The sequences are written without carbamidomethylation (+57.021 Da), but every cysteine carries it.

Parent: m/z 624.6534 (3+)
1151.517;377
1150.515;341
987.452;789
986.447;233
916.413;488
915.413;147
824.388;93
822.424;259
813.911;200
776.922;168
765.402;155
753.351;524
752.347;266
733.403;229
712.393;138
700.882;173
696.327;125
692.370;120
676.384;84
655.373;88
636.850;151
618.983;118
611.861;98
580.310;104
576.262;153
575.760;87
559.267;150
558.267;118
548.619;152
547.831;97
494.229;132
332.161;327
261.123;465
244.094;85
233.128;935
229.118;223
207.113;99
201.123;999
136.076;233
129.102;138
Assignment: DINEQLLSSGARRPRC (confidence 0.90)
Modified residues: only the fixed ones
Bond coverage: 5 of 15
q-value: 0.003
Observed mass: 1870.938 Da
Order not fixed by the main ion series: D1-I2, L7-C16
Ion assignments: 201.123 -> a2, 229.118 -> b2, 548.619 -> y14+++, 580.310 -> y10++, 618.983 -> precursor-NH3+++, 636.850 -> y11++, 692.370 -> y12-NH3++, 696.327 -> b6-NH3, 700.882 -> y12++, 765.402 -> y13++, 813.911 -> y14-NH3++, 822.424 -> y14++

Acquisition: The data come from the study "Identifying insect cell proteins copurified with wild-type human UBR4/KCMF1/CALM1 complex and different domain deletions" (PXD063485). The sample under study is from Trichoplusia ni. Sample details: strain: High Five cells; material: purified recombinant human UBR4/KCMF1/CALM1 complex with copurified insect proteins; extract: HisTrap affinity and size-exclusion purification. Protein digestion was performed with Asp-N. Instrument: Orbitrap Exploris 480 (fragmentation by HCD).